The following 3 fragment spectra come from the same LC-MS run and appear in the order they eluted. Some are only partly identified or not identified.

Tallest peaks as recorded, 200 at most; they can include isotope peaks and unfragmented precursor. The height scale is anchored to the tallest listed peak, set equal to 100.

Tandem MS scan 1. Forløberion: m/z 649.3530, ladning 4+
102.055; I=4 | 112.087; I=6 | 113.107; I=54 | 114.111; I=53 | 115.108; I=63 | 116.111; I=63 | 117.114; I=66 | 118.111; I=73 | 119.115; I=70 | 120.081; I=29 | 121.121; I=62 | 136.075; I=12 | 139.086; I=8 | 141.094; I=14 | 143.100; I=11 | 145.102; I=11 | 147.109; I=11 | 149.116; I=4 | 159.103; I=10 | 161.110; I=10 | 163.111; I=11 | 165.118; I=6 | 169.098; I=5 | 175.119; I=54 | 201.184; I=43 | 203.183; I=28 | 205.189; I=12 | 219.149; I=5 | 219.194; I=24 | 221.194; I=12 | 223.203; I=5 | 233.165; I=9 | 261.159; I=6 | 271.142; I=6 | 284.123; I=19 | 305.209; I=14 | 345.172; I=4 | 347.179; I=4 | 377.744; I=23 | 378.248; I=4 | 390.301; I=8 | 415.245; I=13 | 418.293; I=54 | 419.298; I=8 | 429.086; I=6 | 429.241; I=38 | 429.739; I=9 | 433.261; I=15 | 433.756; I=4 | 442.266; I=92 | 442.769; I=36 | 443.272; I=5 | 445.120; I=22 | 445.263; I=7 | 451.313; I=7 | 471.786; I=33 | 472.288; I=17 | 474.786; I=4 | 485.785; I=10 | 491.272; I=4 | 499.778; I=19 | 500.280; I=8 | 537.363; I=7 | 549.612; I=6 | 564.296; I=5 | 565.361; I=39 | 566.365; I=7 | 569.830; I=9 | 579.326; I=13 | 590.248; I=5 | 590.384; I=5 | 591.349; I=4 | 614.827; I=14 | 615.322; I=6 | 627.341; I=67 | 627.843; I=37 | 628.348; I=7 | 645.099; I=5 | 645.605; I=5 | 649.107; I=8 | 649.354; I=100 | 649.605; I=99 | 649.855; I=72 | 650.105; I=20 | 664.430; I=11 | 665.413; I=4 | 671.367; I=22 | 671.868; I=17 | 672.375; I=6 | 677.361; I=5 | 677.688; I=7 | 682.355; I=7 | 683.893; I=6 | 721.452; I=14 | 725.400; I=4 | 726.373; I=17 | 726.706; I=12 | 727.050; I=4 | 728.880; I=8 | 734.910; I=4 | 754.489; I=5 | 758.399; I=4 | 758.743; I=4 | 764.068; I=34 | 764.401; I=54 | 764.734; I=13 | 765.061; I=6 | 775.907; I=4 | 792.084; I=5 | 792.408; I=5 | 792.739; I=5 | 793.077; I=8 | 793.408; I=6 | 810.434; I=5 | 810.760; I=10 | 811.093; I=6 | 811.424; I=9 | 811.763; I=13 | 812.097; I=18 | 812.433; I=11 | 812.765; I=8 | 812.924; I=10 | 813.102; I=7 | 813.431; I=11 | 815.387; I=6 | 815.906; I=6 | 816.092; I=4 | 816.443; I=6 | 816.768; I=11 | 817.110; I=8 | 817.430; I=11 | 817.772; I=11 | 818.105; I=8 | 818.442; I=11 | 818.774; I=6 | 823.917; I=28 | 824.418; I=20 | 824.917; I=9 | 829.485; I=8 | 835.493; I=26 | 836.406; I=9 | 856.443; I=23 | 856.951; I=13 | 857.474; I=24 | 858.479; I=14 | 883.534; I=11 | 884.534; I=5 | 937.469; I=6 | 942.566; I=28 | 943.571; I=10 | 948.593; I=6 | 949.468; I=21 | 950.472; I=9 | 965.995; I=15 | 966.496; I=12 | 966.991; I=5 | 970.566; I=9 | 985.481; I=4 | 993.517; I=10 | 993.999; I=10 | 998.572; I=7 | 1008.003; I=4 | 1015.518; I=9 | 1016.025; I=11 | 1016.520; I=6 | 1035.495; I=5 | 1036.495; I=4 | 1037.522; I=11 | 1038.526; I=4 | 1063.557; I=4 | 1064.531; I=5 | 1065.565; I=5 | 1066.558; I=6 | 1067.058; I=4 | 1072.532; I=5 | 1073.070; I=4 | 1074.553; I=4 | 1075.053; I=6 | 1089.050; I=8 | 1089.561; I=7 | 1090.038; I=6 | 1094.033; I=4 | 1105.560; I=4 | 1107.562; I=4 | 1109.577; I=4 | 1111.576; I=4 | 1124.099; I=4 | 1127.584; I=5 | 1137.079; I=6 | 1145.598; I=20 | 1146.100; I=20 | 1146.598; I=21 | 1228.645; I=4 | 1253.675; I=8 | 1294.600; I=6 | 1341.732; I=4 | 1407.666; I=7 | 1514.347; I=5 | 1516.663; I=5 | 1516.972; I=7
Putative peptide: no confident match

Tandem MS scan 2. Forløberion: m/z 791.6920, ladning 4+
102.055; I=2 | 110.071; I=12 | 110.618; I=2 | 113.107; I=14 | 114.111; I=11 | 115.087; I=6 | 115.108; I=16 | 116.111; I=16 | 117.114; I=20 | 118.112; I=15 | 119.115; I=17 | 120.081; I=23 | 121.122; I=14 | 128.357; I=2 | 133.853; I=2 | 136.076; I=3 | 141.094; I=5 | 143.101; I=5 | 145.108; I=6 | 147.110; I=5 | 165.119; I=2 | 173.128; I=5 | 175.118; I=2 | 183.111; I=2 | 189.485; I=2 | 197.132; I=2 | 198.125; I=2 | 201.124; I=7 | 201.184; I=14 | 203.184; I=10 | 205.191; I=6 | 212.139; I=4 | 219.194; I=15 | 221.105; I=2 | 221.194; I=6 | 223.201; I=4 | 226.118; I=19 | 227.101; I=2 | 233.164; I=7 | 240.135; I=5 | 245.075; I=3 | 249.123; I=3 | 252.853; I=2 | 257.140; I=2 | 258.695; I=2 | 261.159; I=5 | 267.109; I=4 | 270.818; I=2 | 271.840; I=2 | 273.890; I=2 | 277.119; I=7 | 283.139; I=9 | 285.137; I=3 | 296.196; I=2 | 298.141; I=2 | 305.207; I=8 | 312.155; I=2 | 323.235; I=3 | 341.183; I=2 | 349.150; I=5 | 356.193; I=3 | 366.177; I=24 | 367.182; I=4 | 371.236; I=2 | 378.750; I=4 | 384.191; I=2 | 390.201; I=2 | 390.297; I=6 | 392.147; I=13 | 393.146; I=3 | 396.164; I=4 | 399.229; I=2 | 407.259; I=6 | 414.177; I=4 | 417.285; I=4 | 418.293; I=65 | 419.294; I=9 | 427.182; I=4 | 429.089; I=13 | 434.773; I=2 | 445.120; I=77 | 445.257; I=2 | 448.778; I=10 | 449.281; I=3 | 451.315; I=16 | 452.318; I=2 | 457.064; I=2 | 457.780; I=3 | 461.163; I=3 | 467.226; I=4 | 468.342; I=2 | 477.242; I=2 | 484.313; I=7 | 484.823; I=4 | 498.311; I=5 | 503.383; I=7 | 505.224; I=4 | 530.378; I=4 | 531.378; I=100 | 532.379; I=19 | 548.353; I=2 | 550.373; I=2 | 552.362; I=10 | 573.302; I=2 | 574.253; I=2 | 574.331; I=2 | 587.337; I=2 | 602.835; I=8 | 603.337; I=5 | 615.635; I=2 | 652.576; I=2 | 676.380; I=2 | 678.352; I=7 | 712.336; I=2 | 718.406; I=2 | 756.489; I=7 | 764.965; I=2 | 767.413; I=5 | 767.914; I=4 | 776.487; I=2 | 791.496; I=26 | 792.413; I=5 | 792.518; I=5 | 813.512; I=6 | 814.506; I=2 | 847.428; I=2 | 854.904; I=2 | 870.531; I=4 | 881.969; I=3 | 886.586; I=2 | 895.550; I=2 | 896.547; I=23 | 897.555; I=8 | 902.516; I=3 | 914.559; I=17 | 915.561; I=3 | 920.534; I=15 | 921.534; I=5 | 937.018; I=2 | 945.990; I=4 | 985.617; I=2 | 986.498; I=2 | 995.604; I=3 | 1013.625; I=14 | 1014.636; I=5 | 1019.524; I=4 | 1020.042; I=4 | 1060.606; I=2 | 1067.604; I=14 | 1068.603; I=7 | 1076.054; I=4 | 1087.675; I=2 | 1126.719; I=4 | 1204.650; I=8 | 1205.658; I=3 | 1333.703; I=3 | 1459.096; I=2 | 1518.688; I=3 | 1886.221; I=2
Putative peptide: [iTRAQ8plex]-LLPQGTVIFEDISIEHFEGT[Dehydrated]VTK[iTRAQ8plex]
Conf.: fair
Other possibilities: [iTRAQ8plex]-LLPQGTVIFEDISIEHFE[Dehydrated]GTVTK[iTRAQ8plex] (speculative)
Localization is not certain.
Annotation (first sequence): 102.06 is imm E, 110.07 is imm H, 113.11 is reporter ion, 114.11 is reporter ion, 115.11 is reporter ion, 116.11 is reporter ion, 117.11 is reporter ion, 118.11 is reporter ion, 119.12 is reporter ion, 121.12 is reporter ion, 173.13 is int TV-28, 183.11 is int T[Dehydrated]V, 198.13 is int PQ-28, 201.12 is int TV, 226.12 is int PQ, 233.16 is int IF-28, 240.14 is int GT[Dehydrated]V, 245.08 is int ED, 249.12 is int FE-28, 257.14 is int HF-28, 261.16 is int IF, 267.11 is int EH, 277.12 is int FE, 283.14 is int PQG, 285.14 is int HF, 305.21 is whole tag, 341.18 is int GT[Dehydrated]VT, 384.19 is int PQGT, 390.20 is int IFE, 390.30 is a1, 392.15 is int FED, 393.15 is int FED isotope, 396.16 is int EHF-18, 414.18 is int EHF, 418.29 is b1, 419.29 is b1 isotope, 451.32 is y1, 452.32 is y1 isotope, 467.23 is int SIEH, 503.38 is a2, 505.22 is int IFED, 531.38 is b2, 532.38 is b2 isotope, 552.36 is y2, 602.84 is y8^2+, 603.34 is y8^2+ isotope, 756.49 is b4, 767.41 is y11^2+, 767.91 is y11^2+ isotope, 813.51 is b5, 814.51 is b5 isotope, 896.55 is b6-18, 897.56 is b6-18 isotope, 902.52 is y6-18, 914.56 is b6, 915.56 is b6 isotope, 920.53 is y6, 921.53 is y6 isotope, 945.99 is y14^2+, 995.60 is b7-18, 1013.63 is b7, 1014.64 is b7 isotope, 1019.52 is y15^2+, 1020.04 is y15^2+ isotope, 1067.60 is y7, 1068.60 is y7 isotope, 1076.05 is y16^2+, 1126.72 is b8, 1204.65 is y8, 1205.66 is y8 isotope, 1333.70 is y9

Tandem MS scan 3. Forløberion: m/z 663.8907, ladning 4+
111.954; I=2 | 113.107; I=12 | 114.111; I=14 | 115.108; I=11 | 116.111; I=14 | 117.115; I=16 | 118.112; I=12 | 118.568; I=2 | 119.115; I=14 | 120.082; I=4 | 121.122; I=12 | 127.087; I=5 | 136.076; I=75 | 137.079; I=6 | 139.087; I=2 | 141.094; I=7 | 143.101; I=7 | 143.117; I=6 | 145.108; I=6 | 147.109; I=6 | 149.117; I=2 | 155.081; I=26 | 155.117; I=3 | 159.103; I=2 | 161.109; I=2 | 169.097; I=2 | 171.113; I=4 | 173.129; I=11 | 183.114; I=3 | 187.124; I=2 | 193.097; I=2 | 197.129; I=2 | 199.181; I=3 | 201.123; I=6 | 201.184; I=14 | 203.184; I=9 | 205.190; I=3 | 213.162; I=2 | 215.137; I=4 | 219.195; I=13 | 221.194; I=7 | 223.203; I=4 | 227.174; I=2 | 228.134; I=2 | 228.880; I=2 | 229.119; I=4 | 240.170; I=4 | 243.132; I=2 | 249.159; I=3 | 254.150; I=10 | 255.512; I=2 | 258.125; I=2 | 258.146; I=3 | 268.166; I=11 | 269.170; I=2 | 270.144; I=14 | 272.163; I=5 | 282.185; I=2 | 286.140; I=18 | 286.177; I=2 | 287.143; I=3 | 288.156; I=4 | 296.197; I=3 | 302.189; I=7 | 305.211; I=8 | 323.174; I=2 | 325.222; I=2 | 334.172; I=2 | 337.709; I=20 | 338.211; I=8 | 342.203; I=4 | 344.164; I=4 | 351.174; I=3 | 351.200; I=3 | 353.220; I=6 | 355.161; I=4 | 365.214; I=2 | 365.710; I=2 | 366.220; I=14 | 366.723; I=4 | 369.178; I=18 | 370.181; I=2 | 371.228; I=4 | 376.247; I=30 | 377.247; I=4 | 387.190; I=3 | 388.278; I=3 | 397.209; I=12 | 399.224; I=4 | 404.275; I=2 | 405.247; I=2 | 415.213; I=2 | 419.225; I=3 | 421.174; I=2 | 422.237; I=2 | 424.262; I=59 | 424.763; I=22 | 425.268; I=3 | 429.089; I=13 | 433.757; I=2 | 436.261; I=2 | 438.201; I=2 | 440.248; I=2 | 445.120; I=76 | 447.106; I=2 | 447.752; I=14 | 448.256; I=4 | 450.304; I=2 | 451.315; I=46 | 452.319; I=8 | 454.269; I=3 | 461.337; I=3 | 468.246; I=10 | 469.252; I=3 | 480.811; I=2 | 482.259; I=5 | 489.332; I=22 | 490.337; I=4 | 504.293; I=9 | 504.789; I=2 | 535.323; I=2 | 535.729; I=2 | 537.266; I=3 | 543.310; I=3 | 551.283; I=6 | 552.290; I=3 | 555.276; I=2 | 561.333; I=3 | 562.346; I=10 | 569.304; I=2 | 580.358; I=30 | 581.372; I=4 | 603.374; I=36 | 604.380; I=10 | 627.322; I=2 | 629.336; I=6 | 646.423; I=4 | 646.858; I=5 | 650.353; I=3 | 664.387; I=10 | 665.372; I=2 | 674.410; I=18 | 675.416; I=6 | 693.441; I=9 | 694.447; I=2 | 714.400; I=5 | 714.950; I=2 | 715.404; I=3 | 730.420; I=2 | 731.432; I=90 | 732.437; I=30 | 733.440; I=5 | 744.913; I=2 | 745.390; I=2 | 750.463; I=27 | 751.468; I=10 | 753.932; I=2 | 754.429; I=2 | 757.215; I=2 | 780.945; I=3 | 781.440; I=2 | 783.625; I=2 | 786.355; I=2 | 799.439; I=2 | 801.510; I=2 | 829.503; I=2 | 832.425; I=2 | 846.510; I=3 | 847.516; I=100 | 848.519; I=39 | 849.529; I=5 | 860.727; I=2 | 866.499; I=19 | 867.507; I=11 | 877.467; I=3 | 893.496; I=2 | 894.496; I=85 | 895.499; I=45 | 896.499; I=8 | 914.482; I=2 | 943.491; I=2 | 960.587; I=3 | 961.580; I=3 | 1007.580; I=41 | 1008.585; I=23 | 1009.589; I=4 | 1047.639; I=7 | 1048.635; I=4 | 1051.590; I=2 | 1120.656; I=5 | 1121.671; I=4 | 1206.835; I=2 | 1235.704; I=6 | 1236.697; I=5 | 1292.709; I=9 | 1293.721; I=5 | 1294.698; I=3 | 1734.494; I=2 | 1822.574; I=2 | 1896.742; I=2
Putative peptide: [iTRAQ8plex]-ALNAGYILN[Deamidated]GLTVSIPGLEK[iTRAQ8plex]
Conf.: good
Other possibilities: none
Residues the ladder does not order: N9-G10, L11-V13, S14-I15
Annotation: 113.11 is reporter ion, 114.11 is reporter ion, 115.11 is reporter ion, 116.11 is reporter ion, 117.12 is reporter ion, 118.11 is reporter ion, 119.12 is reporter ion, 121.12 is reporter ion, 127.09 is int PG-28, 136.08 is imm Y, 137.08 is imm Y isotope, 143.12 is int GL-28, 155.08 is int PG, 171.11 is int GL, 173.13 is int TV-28, 183.11 is int TV-18, 197.13 is int LT-18, 199.18 is int IL-28, 201.12 is int TV, 215.14 is int LT, 227.17 is int IL, 228.13 is int LN, 229.12 is int LN[Deamidated], 243.13 is int LE, 254.15 is int GLT-18, 268.17 is int IPG, 269.17 is int IPG isotope, 270.14 is int TVS-18, 272.16 is int GLT, 286.14 is int LN[Deamidated]G, 287.14 is int LN[Deamidated]G isotope, 288.16 is int TVS, 305.21 is whole tag, 334.17 is int GYI, 342.20 is int ILN[Deamidated], 371.23 is int GLTV, 376.25 is b1, 377.25 is b1 isotope, 387.19 is int N[Deamidated]GLT, 397.21 is int PGLE, 399.22 is int ILN[Deamidated]G, 424.26 is y5^2+, 424.76 is y5^2+ isotope, 425.27 is y5^2+ 2nd isotope, 451.32 is y1, 452.32 is y1 isotope, 461.34 is a2, 489.33 is b2, 490.34 is b2 isotope, 562.35 is y2-18, 580.36 is y2, 603.37 is b3, 604.38 is b3 isotope, 646.42 is a4, 674.41 is b4, 675.42 is b4 isotope, 693.44 is y3, 694.45 is y3 isotope, 714.40 is b5-17, 715.40 is b5-17 isotope, 731.43 is b5, 732.44 is b5 isotope, 733.44 is b5 2nd isotope, 750.46 is y4, 751.47 is y4 isotope, 829.50 is y5-18, 847.52 is y5, 848.52 is y5 isotope, 849.53 is y5 2nd isotope, 866.50 is a6, 867.51 is a6 isotope, 877.47 is b6-17, 894.50 is b6, 895.50 is b6 isotope, 896.50 is b6 2nd isotope, 1007.58 is b7, 1008.59 is b7 isotope, 1009.59 is b7 2nd isotope, 1047.64 is y7, 1048.64 is y7 isotope, 1120.66 is b8, 1121.67 is b8 isotope, 1292.71 is b10, 1293.72 is b10 isotope

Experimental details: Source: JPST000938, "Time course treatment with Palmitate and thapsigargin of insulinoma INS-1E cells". The sample analysed here came from Rattus rattus. Experimental condition: material: INS-1E insulinoma cells; strain: INS-1E. Protease used: trypsin. Instrument and fragmentation method: LTQ Orbitrap Velos, HCD.